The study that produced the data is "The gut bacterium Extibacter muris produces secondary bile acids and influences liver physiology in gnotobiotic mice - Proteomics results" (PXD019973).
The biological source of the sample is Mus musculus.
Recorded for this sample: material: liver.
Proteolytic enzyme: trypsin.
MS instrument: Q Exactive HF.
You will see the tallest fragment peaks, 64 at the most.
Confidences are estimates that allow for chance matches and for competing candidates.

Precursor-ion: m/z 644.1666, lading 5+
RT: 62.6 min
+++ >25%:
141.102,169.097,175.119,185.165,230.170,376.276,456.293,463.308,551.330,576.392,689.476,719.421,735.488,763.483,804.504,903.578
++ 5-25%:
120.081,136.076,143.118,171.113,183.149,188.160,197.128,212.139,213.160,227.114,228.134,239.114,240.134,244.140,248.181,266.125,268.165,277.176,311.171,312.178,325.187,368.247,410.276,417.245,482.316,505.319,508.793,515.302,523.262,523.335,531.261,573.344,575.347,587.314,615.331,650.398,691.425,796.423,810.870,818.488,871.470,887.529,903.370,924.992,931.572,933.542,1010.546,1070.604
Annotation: a(2) at 185.165, b(2) at 213.160, int AVG at 228.134, cleaved tag at 230.170, int APA at 240.134, int PAV at 268.165, b(5)^2 at 277.176, int PAVG at 325.187, y(1) at 376.276, b(4) at 456.293, y(2) at 463.308, int PPLPAP at 573.344, y(3) at 576.392, b(6) at 650.398, y(4) at 689.476, a(7) at 735.488, b(7) at 763.483, y(11)^2 at 796.423, y(5) at 804.504, a(9) at 903.578, y(14)^2 at 924.992, b(9) at 931.572, y(6) at 933.542, y(7) at 1070.604
Best hit: LVSRPPLPAPAVGIGTVHQQQHEDILSK(tmt)
Conf.: very strong, 99%
Error: -0.5 ppm
Matched intensity: 56%
Backbone bonds with an ion: 15 of 27
Protein match: 2-oxoadipate dehydrogenase complex component E1 (Dhtkd1, A2ATU0)
Observed mass: 3215.797 Da
Order not shown by the fragments: L1-V2, S3-R4, P8-A9, P10-I14, G15-V17, H18-Q21